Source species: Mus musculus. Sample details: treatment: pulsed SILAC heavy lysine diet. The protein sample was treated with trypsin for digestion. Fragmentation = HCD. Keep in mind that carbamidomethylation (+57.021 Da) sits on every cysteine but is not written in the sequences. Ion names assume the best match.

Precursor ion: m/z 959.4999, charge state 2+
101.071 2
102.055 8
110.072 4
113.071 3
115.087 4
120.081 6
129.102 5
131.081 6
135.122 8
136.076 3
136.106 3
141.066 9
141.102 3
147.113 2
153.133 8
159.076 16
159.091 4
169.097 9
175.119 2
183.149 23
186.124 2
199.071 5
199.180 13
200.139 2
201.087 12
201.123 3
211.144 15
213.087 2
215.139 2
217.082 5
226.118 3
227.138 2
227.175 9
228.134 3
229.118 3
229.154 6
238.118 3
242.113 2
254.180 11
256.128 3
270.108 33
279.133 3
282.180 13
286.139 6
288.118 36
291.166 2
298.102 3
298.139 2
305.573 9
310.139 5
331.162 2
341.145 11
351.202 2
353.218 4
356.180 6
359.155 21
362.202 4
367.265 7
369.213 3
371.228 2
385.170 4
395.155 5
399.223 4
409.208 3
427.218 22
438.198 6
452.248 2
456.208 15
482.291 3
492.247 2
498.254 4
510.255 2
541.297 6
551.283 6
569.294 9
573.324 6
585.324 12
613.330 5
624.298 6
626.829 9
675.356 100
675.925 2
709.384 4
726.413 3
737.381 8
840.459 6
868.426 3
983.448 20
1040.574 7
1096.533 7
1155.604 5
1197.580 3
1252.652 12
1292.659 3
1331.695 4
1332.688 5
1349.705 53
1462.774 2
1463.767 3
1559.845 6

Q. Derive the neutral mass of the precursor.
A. Take the m/z, subtract 1.00728, multiply what remains by 2, and you get 1916.985 Da.

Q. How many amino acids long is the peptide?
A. It has 18 residues.

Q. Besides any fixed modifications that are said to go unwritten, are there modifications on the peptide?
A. The answer is yes: a heavy SILAC label on K18.

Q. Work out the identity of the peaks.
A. immonium E at 102.055, a2 at 131.081, y1-H2O at 135.122, y1-NH3 at 136.106, b2-H2O at 141.066, int AP-CO at 141.102, y1 at 153.133, b2 at 159.076, int AP at 169.097, int PL-CO at 183.149, int SE-H2O at 199.071, int LN-CO at 200.139, int EA at 201.087, int SL at 201.123, int PL at 211.144, int PD at 213.087, int IT at 215.139, int SE at 217.082, int LN at 228.134, int DI at 229.118, y2 at 254.180, b3-H2O at 270.108, int APL at 282.180, b3 at 288.118, int EAP at 298.139, int PPD at 310.139, a4 at 331.162, b4-H2O at 341.145, b4 at 359.155, y3 at 367.265, int SEAP at 385.170, b5-H2O at 438.198, b5 at 456.208, y4 at 482.291, int PPDSL at 510.255, a6 at 541.297, b6-H2O at 551.283, b6 at 569.294, y5 at 613.330, int PPDSLN at 624.298, y11²⁺ at 626.829, y12²⁺ at 675.356, y6-NH3 at 709.384, y6 at 726.413, y7 at 840.459, y9 at 1040.574, y10 at 1155.604, y11 at 1252.652, y12-H2O at 1331.695, y12-NH3 at 1332.688, y12 at 1349.705, y13 at 1462.774, y13 isotope at 1463.767, y14 at 1559.845

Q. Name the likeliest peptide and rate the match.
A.
- ASEAPLPPDSLNIMDITK(+6.02) 0.99

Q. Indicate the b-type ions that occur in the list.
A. b2, b3, b4, b5 and b6.

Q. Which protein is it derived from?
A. Titin (Ttn, A2ASS6), residues 22750 to 22767.